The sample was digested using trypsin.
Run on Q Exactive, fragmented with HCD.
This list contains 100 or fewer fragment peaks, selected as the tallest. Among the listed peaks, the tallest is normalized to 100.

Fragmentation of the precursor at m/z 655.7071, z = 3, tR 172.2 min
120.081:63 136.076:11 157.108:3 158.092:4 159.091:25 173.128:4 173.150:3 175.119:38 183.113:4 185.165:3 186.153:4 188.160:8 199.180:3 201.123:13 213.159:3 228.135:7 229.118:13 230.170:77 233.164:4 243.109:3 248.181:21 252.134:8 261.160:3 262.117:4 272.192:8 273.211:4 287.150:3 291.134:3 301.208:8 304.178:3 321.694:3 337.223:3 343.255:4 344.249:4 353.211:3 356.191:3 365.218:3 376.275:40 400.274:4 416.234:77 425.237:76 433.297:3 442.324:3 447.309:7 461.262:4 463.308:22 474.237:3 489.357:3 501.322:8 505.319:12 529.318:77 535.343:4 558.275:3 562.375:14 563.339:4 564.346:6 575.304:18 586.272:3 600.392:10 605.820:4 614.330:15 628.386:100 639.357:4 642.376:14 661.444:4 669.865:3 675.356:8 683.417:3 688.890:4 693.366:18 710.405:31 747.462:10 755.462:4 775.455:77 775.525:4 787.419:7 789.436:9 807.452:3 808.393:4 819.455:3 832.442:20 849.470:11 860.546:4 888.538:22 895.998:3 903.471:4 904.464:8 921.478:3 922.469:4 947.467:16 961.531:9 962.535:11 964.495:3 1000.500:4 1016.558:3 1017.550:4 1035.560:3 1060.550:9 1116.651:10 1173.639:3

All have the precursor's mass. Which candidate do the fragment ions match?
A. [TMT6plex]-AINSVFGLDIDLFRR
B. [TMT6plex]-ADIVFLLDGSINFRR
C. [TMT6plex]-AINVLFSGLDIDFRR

The answer is [TMT6plex]-ADIVFLLDGSINFRR, option B. For the b and y ions, the match counts are 3 for A, 13 for B and 4 for C.

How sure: 0.99
Peak labels: 628.39 = b4 | 416.23 = b2 | 230.17 = intact tag | 775.46 = b5 | 529.32 = b3 | 425.24 = y7^2 | 120.08 = imm F | 175.12 = y1 | 888.54 = b6 | 832.44 = y7-NH3 | 575.30 = y4-NH3 | 947.47 = y8-NH3 | 201.12 = int. SI | 229.12 = int. DI | 849.47 = y7 | 600.39 = a4 | 747.46 = a5 | 1116.65 = b8 | 1060.55 = y9-NH3 | 501.32 = a3 | 301.21 = b1 | 228.14 = int. IN | 233.16 = int. FL-CO | 860.55 = a6 | 173.13 = int. SI-CO | 461.26 = y3-NH3 | 262.12 = int. NF | 158.09 = y1-NH3 | 183.11 = int. SI-H2O | 273.21 = a1 | 964.50 = y8 | 185.17 = int. IV-CO | 896.00 = b14^2 | 157.11 = y1-H2O | 353.21 = y5^2 | 261.16 = int. FL | 474.24 = y8-NH3^2 | 1173.64 = y10-NH3 | 304.18 = int. FR | 213.16 = int. IV